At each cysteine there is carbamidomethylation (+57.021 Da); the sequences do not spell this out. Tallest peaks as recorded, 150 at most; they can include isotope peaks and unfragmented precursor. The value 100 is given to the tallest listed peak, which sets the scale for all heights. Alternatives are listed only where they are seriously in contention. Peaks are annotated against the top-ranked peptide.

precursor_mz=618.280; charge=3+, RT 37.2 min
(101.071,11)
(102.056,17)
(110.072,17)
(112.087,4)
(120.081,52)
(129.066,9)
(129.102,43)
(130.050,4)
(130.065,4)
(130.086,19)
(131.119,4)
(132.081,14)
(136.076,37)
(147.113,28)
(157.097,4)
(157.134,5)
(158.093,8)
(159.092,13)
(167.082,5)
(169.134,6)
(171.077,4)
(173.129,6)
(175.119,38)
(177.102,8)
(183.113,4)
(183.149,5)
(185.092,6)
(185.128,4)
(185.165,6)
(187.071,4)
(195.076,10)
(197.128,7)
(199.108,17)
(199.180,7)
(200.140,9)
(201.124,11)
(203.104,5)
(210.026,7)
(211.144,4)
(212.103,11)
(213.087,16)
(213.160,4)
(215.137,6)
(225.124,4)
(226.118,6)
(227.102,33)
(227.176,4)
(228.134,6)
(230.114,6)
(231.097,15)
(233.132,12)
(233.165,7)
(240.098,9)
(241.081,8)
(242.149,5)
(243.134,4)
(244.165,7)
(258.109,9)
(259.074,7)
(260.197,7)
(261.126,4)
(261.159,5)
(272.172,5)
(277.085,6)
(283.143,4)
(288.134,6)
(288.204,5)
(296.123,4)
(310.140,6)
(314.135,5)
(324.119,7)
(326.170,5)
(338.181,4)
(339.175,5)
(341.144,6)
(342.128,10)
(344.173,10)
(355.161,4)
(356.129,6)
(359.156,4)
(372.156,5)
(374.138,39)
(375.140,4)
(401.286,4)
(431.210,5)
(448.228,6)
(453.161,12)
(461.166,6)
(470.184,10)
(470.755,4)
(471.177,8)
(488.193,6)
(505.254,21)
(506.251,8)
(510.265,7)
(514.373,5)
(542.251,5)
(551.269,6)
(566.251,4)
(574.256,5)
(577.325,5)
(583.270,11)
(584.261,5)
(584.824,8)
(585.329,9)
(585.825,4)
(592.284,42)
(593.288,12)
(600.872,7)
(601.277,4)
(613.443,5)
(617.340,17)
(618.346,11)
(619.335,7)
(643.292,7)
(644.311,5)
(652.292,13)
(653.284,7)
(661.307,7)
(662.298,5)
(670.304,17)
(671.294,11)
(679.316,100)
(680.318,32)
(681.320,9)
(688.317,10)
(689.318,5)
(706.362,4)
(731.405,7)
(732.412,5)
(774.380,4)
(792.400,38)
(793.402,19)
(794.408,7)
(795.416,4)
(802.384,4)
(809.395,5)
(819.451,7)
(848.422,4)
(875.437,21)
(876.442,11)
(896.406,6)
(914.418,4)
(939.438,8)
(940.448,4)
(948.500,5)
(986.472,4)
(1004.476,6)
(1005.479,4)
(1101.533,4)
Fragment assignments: 175.119 -> y1 +R; 448.228 -> y3 +SW; 505.254 -> y4 +G; 592.284 -> y5 +S; 679.316 -> y6 +S; 792.400 -> y7 +I; 939.438 -> y8 +M[Oxidation]; 583.270 -> y10++ +PE; 258.109 -> b2 +QE; 359.156 -> b3 +T; 688.317 -> b6 +ELS; 914.418 -> b8 +PE; 158.093 -> y1-NH3; 344.173 -> y2-NH3; 288.134 -> y5-NH3++; 661.307 -> y6-H2O; 875.437 -> y8-CH4SO; 1004.476 -> y9-CH4SO; 1101.533 -> y10-CH4SO; 551.269 -> y10-CH4SO++; 240.098 -> b2-H2O; 241.081 -> b2-NH3; 341.144 -> b3-H2O; 342.128 -> b3-NH3; 470.184 -> b4-H2O; 471.177 -> b4-NH3; 584.261 -> b5-NH3; 670.304 -> b6-H2O; 671.294 -> b6-NH3; 896.406 -> b8-H2O; 101.071 -> a1; 230.114 -> a2; 296.123 -> SPE-H2O internal; 314.135 -> SPE internal; 356.129 -> PEM[Oxidation]-H2O internal; 374.138 -> PEM[Oxidation] internal; 574.256 -> PEM[Oxidation]IS internal; 102.056 -> E immonium; 112.087 -> R-NH3 immonium; 159.092 -> W immonium; 375.140 -> PEM[Oxidation] internal 13C; 593.288 -> y5 13C; 680.318 -> y6 13C; 681.320 -> y6 13C2; 689.318 -> b6 13C; 793.402 -> y7 13C; 794.408 -> y7 13C2; 795.416 -> y7 13C3; 876.442 -> y8-CH4SO 13C; 940.448 -> y8 13C; 1005.479 -> y9-CH4SO 13C
Best hit: QETELSPEM[Oxidation]ISSGSWR (0.90)
Elemental formula: C77H121N21O30S
Calculated monoisotopic mass: 1851.8309 Da
Explained intensity: 45%
Order taken from the database: Q1-E2, E4-S6, P7-E8, S14-W15

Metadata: The biological source of the sample is Homo sapiens. Conditions of this sample: material: ejaculated spermatozoa. Peptides were generated by digestion with trypsin. Fragmentation mode: HCD.